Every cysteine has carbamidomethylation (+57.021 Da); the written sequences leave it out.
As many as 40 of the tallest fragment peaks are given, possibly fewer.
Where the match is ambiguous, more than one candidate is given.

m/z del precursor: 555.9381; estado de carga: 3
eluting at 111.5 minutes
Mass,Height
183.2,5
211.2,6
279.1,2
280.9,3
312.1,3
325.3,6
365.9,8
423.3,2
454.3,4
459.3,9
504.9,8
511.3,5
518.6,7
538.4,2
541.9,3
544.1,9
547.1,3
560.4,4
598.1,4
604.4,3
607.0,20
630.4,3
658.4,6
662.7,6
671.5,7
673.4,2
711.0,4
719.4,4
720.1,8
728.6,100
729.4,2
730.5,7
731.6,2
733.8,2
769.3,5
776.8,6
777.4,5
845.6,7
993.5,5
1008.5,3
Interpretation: [Delta:H(2)C(2)]-LANEGFYDGLTFHR
ID confidence: very likely, 85%
Not ruled out: something unlisted, long shot, 15%
Modified residues: an acetaldehyde adduct on the N-terminus | Precursor mass error: -1.3 ppm | Backbone bonds with an ion: 10 of 13 | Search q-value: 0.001 | Taxon: Bacillus subtilis | Measured neutral mass: 1664.792 Da
Peak annotations:
m/z 183.2: a2
m/z 211.2: b2
m/z 325.3: b3
m/z 365.9: y6²⁺
m/z 423.3: y7²⁺
m/z 454.3: b4
m/z 459.3: y3
m/z 504.9: y8²⁺
m/z 511.3: b5
m/z 560.4: y4
m/z 604.4: b11²⁺
m/z 607.0: y10²⁺
m/z 630.4: a6
m/z 658.4: b6
m/z 671.5: y11²⁺
m/z 673.4: y5
m/z 728.6: y12²⁺
m/z 730.5: y6
m/z 731.6: y6 M+1
m/z 845.6: y7
m/z 993.5: b9
m/z 1008.5: y8

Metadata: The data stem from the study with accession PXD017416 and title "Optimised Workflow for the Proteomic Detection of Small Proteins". Taxonomy: Bacillus subtilis subsp. subtilis str. 168. Sample conditions: strain: 168 trp+; material: cells; extract: trypsin digest; method: LTQ Orbitrap Elite, CID. Digestion: trypsin. For these spectra the fragmentation method was CID. Fragment tolerance: 0.5 m/z.